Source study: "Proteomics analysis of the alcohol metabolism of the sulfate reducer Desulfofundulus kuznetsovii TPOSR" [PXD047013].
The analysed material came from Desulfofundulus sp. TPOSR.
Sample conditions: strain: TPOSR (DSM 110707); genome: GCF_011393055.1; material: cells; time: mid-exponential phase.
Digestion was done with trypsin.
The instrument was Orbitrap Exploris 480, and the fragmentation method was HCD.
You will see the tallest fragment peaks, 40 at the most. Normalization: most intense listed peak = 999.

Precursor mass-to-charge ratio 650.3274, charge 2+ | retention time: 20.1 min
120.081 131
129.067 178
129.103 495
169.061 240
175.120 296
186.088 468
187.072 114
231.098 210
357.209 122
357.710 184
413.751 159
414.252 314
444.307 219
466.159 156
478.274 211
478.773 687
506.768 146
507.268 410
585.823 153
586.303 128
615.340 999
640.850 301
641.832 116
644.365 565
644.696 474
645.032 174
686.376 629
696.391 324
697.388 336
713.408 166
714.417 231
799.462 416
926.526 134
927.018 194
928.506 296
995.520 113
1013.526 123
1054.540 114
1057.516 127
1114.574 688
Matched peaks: 615.340 y_5, 686.376 y_6 +A, 799.462 y_7 +L, 928.506 y_8 +E, 1114.574 y_10 +GE, 186.088 b_2 +GQ, 129.103 y_1-H2O, 169.061 b_2-NH3
Ranking:
#1 GQGEELAPLEEK	90%
Modified residues: none; Calculated monoisotopic mass: 1298.6354 Da; Mass error: +3.7 ppm; Backbone bonds with an ion: 5 of 11; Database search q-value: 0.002; Measured neutral mass: 1298.640 Da